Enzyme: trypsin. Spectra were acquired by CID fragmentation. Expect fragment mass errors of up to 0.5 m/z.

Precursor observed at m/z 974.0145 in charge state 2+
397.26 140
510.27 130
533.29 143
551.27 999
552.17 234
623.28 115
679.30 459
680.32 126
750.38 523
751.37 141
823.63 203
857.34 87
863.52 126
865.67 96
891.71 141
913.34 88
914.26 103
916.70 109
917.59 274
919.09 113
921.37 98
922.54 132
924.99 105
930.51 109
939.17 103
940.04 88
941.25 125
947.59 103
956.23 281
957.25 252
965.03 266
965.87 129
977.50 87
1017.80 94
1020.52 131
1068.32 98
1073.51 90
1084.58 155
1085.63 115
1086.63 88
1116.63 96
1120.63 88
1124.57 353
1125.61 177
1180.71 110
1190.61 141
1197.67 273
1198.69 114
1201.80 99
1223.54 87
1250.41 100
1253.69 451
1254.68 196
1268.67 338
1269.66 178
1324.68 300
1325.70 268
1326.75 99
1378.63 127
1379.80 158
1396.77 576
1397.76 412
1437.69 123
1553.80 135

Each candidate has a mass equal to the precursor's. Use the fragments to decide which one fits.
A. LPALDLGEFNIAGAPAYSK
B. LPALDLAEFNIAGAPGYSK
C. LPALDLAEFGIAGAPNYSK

B, peptide LPALDLAEFNIAGAPGYSK. Count of matched b and y ions: 9 for A, 18 for B and 12 for C.

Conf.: secure
Peaks accounted for: 397.26 = y3 | 551.27 = y5 | 679.30 = y7 | 750.38 = y8 | 863.52 = y9 | 977.50 = y10 | 1124.57 = y11 | 1253.69 = y12 | 1324.68 = y13 | 1437.69 = y14 | 917.59 = y18++ | 510.27 = b5 | 623.28 = b6 | 1084.58 = b10 | 1197.67 = b11 | 1268.67 = b12 | 1396.77 = b14 | 533.29 = y5-H2O | 1180.71 = b11-NH3 | 1379.80 = b14-NH3 | 965.03 = p-H2O++ | 552.17 = y5 isotope | 680.32 = y7 isotope | 751.37 = y8 isotope | 1085.63 = b10 isotope | 1125.61 = y11 isotope | 1198.69 = b11 isotope | 1254.68 = y12 isotope | 1269.66 = b12 isotope | 1397.76 = b14 isotope